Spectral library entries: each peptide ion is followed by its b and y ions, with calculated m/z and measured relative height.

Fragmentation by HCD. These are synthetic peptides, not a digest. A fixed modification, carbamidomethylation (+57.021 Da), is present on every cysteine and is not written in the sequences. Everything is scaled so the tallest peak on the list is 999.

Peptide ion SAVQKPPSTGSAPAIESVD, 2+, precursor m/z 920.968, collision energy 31
"1111.574","999" = b12
"730.362","389" = y7
"1327.638","384" = y14
"258.145","356" = b3
"386.203","291" = b4
"1279.664","238" = b14
"640.336","221" = b14(2+)
"233.113","178" = y2
"159.076","165" = b2
"1392.748","152" = b15
"514.298","128" = b5
"604.817","121" = b13(2+)
"1040.537","119" = b11
"556.291","114" = b12(2+)
"953.505","112" = b10
"854.449","110" = b18(2+)
"449.188","103" = y4
"562.272","93" = y5
"896.484","93" = b9
"611.351","87" = b6
"1521.791","81" = b16
"320.145","74" = y3
"696.878","73" = b15(2+)
"795.436","72" = b8
"1455.733","66" = y15
"520.772","51" = b11(2+)
"801.399","48" = y8
"804.915","38" = b17(2+)
"477.256","32" = b10(2+)
"761.399","30" = b16(2+)
"134.045","20" = y1
"1230.585","17" = y13
"1133.532","15" = y12
"1208.627","15" = b13
"945.452","15" = y10

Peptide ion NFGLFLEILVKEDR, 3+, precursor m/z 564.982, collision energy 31
"716.414","999" = y12(2+)
"631.361","778" = y10(2+)
"557.827","354" = y9(2+)
"1001.563","350" = y8
"759.436","346" = y6
"547.283","341" = y4
"646.352","333" = y5
"262.119","323" = b2
"175.119","278" = y1
"872.520","245" = y7
"319.140","235" = b3
"501.285","132" = y8(2+)
"419.188","124" = y3
"436.764","114" = y7(2+)
"290.146","103" = y2
"687.903","101" = y11(2+)

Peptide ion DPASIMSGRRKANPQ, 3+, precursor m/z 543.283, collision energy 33
"244.129","999" = y2
"147.076","789" = y1
"708.380","787" = y13(2+)
"672.862","722" = y12(2+)
"213.087","249" = b2
"629.346","172" = y11(2+)
"572.804","145" = y10(2+)
"284.124","144" = b3
"692.859","76" = b13(2+)
"507.284","58" = y9(2+)
"635.838","48" = b12(2+)
"371.156","36" = b4
"756.907","28" = y14(2+)
"600.319","24" = b11(2+)
"463.768","20" = y8(2+)
"557.304","11" = y5
"358.172","8" = y3

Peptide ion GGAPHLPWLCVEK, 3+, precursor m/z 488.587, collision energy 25
"639.837","999" = y10(2+)
"535.254","853" = y4
"648.339","482" = y5
"675.355","416" = y11(2+)
"931.471","373" = y7
"466.239","302" = y7(2+)
"816.415","264" = b8
"147.113","247" = y1
"408.711","223" = b8(2+)
"533.283","194" = b6
"186.087","188" = b3
"375.224","158" = y3
"591.310","148" = y9(2+)
"420.199","131" = b5
"115.050","125" = b2
"465.253","110" = b9(2+)
"834.418","96" = y6
"268.131","95" = y4(2+)
"1044.555","85" = y8
"324.673","81" = y5(2+)
"630.336","75" = b7
"703.866","74" = y12(2+)
"276.155","56" = y2
"929.499","54" = b9
"522.781","53" = y8(2+)

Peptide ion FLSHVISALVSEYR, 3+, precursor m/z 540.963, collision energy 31
"554.257","999" = y4
"653.325","581" = y5
"855.472","322" = b8
"338.182","303" = y2
"837.446","243" = y7
"968.556","197" = b9
"766.409","144" = y6
"584.319","139" = b5
"467.225","127" = y3
"697.403","82" = b6
"784.435","57" = b7
"175.119","57" = y1
"924.479","56" = y8
"485.251","50" = b4
"327.166","32" = y5(2+)
"383.708","30" = y6(2+)
"428.240","24" = b8(2+)
"419.227","21" = y7(2+)
"277.632","21" = y4(2+)
"261.160","17" = b2
"1037.563","17" = y9
"637.349","14" = y11(2+)
"1136.631","13" = y10
"392.721","11" = b7(2+)
"1067.625","10" = b10
"680.865","8" = y12(2+)
"292.663","6" = b5(2+)
"484.782","6" = b9(2+)
"349.205","6" = b6(2+)
"737.407","4" = y13(2+)

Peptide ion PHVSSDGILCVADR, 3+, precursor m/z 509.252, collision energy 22
"620.282","999" = y5
"793.384","779" = b8
"367.187","656" = y6(2+)
"460.251","532" = y4
"680.300","500" = b7
"733.366","418" = y6
"361.183","388" = y3
"310.645","322" = y5(2+)
"453.738","199" = b9(2+)
"906.468","159" = b9
"533.753","137" = b10(2+)
"397.196","130" = b8(2+)
"290.146","69" = y2
"175.119","51" = y1
"340.654","46" = b7(2+)
"623.278","42" = b6
"235.119","39" = b2
"583.287","33" = b11(2+)
"1066.499","27" = b10
"230.629","26" = y4(2+)
"423.729","20" = y7(2+)
"334.187","19" = b3
"452.239","15" = y8(2+)
"618.806","15" = b12(2+)
"508.251","13" = b5
"421.219","13" = b4
"676.319","12" = b13(2+)
"596.785","9" = y11(2+)
"312.143","7" = b6(2+)

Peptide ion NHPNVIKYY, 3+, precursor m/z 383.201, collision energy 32
"252.109","999" = b2
"463.205","624" = b4
"182.081","615" = y1
"473.239","390" = y3
"345.145","202" = y2
"562.273","150" = b5
"586.324","101" = y4
"349.162","78" = b3

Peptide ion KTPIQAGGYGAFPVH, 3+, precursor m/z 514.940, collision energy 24
"627.325","999" = y6
"352.198","661" = y3
"499.266","657" = y4
"753.425","508" = b8
"156.077","247" = y1
"570.303","233" = y5
"395.698","217" = y7(2+)
"250.137","194" = y4(2+)
"916.489","176" = b9
"284.676","175" = b5(2+)
"377.216","142" = b8(2+)
"487.259","138" = b10(2+)
"440.287","135" = b4
"568.345","133" = b5
"657.336","119" = y13(2+)
"348.706","117" = b7(2+)
"320.195","114" = b6(2+)
"314.166","111" = y6(2+)
"790.388","110" = y7
"696.404","97" = b7
"973.510","97" = b10
"904.431","95" = y9
"847.410","85" = y8
"230.150","85" = b2
"458.748","84" = b9(2+)
"522.777","82" = b11(2+)
"639.382","70" = b6
"975.468","69" = y10
"1044.547","60" = b11
"488.238","53" = y10(2+)
"424.208","44" = y8(2+)
"552.267","37" = y11(2+)
"285.655","31" = y5(2+)
"255.145","29" = y2
"452.719","24" = y9(2+)
"596.311","22" = b12(2+)
"707.859","15" = y14(2+)
"327.203","13" = b3
"176.603","12" = y3(2+)
"694.372","9" = b14(2+)
"608.809","7" = y12(2+)
"1191.616","6" = b12
"220.647","5" = b4(2+)

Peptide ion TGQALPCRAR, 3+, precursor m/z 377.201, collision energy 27
"514.775","999" = y9(2+)
"422.235","874" = y7(2+)
"486.264","627" = y8(2+)
"330.174","401" = y5(2+)
"386.716","204" = y6(2+)
"478.243","170" = b9(2+)
"159.076","164" = b2
"659.341","77" = y5
"287.135","53" = b3
"175.119","53" = y1
"358.172","19" = b4
"246.156","13" = y2
"281.648","11" = y4(2+)
"843.462","9" = y7
"772.425","6" = y6
"562.288","6" = y4
"402.257","6" = y3

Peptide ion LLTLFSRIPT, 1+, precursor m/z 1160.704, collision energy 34
"831.509","999" = b7
"328.223","437" = b3
"944.593","241" = b8
"227.175","155" = b2
"217.118","143" = y2
"441.307","110" = b4
"486.303","77" = y4
"588.376","75" = b5
"573.336","64" = y5
"1041.646","62" = b9
"833.488","49" = y7
"675.408","41" = b6
"720.404","39" = y6
"934.536","22" = y8